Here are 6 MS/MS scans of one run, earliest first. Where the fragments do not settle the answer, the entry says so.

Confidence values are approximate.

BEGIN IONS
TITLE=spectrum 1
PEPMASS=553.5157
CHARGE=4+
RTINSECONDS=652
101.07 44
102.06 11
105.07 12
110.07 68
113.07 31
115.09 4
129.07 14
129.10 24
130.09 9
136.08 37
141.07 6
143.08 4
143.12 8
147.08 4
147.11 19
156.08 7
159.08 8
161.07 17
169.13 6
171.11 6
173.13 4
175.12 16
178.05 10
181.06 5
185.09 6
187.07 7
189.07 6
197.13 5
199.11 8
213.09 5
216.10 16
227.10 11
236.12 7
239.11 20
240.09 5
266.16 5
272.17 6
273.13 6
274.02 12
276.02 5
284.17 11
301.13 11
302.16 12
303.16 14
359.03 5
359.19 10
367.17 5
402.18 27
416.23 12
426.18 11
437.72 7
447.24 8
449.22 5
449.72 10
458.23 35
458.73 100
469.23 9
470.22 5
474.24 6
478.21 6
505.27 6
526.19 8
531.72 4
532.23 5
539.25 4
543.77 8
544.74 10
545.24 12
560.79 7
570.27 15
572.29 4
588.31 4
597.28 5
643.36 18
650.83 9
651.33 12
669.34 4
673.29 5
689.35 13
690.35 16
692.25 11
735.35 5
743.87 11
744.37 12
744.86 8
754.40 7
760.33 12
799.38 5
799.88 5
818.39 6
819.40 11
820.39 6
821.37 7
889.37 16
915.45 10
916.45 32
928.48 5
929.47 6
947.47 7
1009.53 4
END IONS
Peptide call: HYPAQQGEYQTHQPVYHK, probability 99%
Assignments: 101.07 immonium Q; 102.06 immonium E; 110.07 immonium H; 129.10 y1-H2O; 130.09 y1-NH3; 136.08 immonium Y; 147.11 y1; 273.13 a2; 284.17 y2; 301.13 b2; 367.17 internal QTH; 447.24 y3; 469.23 b4; 505.27 y8++; 560.79 y9-NH3++; 597.28 b5; 643.36 y5; 650.83 y10++; 651.33 y10++ isotope; 735.35 y12-NH3++; 743.87 y12++; 744.37 y12++ isotope; 754.40 y6-NH3; 799.38 y13-NH3++; 799.88 y13-NH3++ isotope; 1009.53 y8

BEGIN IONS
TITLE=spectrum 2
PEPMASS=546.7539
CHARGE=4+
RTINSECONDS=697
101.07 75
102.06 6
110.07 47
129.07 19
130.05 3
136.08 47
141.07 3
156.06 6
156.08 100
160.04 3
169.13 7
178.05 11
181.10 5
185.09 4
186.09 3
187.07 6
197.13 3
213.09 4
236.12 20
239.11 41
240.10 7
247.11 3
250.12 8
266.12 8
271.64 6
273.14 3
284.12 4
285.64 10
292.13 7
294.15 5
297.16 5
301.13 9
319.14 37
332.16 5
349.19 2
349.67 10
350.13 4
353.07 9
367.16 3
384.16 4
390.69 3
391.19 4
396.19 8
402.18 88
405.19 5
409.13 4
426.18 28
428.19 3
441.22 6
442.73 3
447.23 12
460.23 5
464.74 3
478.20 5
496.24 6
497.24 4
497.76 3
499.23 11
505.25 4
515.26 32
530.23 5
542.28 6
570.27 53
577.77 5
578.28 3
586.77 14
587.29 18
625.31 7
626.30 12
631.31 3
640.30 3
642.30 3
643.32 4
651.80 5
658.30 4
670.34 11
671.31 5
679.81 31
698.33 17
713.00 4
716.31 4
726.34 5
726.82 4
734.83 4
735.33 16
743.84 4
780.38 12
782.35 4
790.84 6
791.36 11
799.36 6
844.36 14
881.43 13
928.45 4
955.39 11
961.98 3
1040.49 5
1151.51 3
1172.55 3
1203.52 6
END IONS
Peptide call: THYPAQQGEYQTHQPVYH, probability 99%
Assignments: 101.07 immonium Q; 102.06 immonium E; 110.07 immonium H; 136.08 immonium Y; 156.08 y1; 169.13 internal PV-CO; 186.09 internal QG; 187.07 internal GE; 197.13 internal PV; 239.11 b2; 250.12 b4++; 266.12 internal HQ; 285.64 b5++; 292.13 internal YQ; 297.16 internal PAQ; 301.13 y2-H2O; 319.14 y2; 332.16 internal YPA; 349.67 b6++; 350.13 internal GEY; 384.16 b3-H2O; 390.69 y6++; 402.18 b3; 405.19 b7-NH3++; 441.22 y7++; 496.24 y8-H2O++; 499.23 b4; 505.25 y8++; 515.26 y4; 570.27 b5; 577.77 y9-H2O++; 586.77 y9++; 626.30 y5-NH3; 642.30 y10-H2O++; 643.32 y5; 679.81 y11++; 698.33 b6; 734.83 y12-H2O++; 735.33 y12-NH3++; 743.84 y12++; 780.38 y6; 799.36 y13-NH3++; 881.43 y7; 1172.55 y9

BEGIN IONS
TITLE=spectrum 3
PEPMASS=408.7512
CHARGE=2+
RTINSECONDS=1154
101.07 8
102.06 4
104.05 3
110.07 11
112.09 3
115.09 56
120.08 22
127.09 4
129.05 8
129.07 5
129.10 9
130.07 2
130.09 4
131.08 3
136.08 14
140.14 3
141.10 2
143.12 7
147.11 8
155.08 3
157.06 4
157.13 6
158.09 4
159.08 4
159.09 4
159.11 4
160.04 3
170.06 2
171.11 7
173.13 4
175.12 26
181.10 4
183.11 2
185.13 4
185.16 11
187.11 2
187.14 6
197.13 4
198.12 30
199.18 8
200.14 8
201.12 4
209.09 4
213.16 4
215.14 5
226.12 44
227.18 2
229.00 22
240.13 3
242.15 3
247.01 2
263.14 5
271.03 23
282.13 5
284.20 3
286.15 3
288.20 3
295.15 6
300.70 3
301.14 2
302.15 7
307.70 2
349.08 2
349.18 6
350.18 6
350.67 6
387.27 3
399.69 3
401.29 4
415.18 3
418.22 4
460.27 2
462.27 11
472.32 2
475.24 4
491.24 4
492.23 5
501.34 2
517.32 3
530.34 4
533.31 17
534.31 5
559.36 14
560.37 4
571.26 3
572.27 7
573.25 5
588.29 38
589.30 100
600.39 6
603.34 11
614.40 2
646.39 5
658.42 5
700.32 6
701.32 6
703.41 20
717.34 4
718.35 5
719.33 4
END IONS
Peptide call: LGLALSSR, probability 85%
Assignments: 112.09 immonium R-NH3; 143.12 a2; 158.09 y1-NH3; 171.11 b2; 175.12 y1; 284.20 b3; 349.18 y3; 462.27 y4; 533.31 y5; 646.39 y6; 703.41 y7

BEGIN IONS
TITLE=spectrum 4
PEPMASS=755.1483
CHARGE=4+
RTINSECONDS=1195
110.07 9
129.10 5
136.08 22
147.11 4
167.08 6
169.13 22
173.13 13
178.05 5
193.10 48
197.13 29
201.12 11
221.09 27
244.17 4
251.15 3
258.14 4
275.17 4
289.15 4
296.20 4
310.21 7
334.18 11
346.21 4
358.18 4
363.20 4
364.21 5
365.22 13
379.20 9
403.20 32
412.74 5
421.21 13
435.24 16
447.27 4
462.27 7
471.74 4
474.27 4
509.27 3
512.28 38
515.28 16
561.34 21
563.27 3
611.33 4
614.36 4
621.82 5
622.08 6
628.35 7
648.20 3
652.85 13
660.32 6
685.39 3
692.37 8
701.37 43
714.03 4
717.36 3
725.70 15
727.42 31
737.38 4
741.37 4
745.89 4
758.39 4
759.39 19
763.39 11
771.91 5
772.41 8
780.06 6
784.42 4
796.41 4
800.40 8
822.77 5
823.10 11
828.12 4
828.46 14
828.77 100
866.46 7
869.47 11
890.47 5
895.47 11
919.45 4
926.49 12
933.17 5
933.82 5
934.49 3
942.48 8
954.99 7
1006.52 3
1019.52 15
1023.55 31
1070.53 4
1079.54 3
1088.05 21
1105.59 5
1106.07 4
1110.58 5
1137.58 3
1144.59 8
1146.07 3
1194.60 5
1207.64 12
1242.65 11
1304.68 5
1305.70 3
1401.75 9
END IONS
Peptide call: GYISIPVIHEQ(deam)NVTRPAAQPSFHQAQK, probability 80%; alternatively GYISIPVIHEQN(deam)VTRPAAQPSFHQAQK, probability 15%
Localization is not certain.
Assignments (best match): 110.07 immonium H; 129.10 y1-H2O; 136.08 immonium Y; 147.11 y1; 169.13 internal PV-CO; 173.13 internal IS-CO; 193.10 a2; 197.13 internal PV; 201.12 internal IS; 221.09 b2; 251.15 internal IH; 258.14 y2-NH3; 275.17 y2; 310.21 internal IPV; 334.18 b3; 346.21 y3; 403.20 b4-H2O; 421.21 b4; 447.27 internal PVIH; 471.74 y8++; 474.27 y4; 611.33 y5; 725.70 y19+++; 741.37 y6-NH3; 758.39 y6; 763.39 y20+++; 796.41 y21+++; 828.77 y22+++; 866.46 y23+++; 890.47 y16++; 895.47 y24+++; 933.17 y25+++; 942.48 y8; 954.99 y17++; 1019.52 y18++; 1070.53 y9; 1079.54 y19-NH3++; 1088.05 y19++; 1144.59 y20++; 1194.60 y11-H2O; 1242.65 y22++

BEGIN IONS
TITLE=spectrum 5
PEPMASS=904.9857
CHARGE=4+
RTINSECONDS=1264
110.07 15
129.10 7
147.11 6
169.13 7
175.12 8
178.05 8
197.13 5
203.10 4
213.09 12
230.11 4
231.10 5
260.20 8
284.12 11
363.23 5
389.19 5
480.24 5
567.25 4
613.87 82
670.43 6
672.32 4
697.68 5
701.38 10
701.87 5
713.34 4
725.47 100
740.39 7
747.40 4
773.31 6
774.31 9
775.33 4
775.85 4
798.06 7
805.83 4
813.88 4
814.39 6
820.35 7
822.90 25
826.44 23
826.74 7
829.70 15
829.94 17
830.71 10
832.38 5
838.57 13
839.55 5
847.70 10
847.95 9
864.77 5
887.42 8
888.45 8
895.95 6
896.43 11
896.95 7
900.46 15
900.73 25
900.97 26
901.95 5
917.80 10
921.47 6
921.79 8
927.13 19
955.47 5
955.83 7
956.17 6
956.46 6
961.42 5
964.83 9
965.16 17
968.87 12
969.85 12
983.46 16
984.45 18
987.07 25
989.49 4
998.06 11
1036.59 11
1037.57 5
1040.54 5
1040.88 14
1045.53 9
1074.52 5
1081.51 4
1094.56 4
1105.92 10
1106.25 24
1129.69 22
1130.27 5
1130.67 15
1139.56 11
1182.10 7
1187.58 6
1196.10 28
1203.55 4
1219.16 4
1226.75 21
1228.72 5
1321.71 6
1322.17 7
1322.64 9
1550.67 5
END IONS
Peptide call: ETAPVSQPENKPESKPGPVGPELPPGHIPIQVIR and a sodium ion in place of a proton (+21.982 Da), position not fixed by the fragments, probability 40%
Assignments: 110.07 immonium H; 169.13 internal PV-CO; 175.12 y1; 197.13 internal PV; 203.10 a2; 213.09 b2-H2O; 231.10 b2; 284.12 b3-H2O; 363.23 y6++; 480.24 b5-H2O; 613.87 y11++; 670.43 y12++; 713.34 b7; 725.47 y6; 813.88 b15-H2O++; 814.39 b15-NH3++; 822.90 b15++; 900.73 parent-NH3++++; 900.97 parent-NH3++++ isotope; 927.13 b27+++; 961.42 b9; 964.83 b28+++; 965.16 b28+++ isotope; 968.87 y27+++; 987.07 y19++; 989.49 b19-NH3++; 1105.92 y31+++; 1106.25 y31+++ isotope; 1129.69 y10; 1139.56 b22++; 1187.58 b23-NH3++; 1196.10 b23++; 1203.55 b11; 1226.75 y11

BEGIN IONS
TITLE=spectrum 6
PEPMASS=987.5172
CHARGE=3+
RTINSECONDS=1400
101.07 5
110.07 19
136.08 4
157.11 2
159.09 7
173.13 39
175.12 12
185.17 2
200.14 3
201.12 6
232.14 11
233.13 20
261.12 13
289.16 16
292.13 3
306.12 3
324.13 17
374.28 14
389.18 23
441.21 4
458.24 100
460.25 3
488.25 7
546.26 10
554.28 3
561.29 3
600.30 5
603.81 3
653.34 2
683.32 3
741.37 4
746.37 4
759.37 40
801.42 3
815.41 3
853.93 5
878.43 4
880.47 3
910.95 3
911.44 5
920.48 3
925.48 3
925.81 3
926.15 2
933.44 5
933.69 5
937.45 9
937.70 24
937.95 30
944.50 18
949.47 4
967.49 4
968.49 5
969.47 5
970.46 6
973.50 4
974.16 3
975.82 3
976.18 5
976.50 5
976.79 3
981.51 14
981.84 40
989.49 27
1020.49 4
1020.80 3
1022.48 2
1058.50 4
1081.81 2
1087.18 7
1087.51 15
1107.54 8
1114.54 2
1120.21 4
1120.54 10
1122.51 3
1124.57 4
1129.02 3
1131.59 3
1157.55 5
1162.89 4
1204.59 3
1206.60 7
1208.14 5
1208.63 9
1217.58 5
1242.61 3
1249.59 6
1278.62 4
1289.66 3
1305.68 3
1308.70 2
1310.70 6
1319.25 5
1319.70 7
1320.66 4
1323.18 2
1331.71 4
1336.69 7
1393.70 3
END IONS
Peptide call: not identified

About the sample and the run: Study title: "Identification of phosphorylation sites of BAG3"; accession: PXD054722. Organism: Homo sapiens. The digest was prepared with trypsin. MS/MS on Q Exactive, fragmentation by HCD.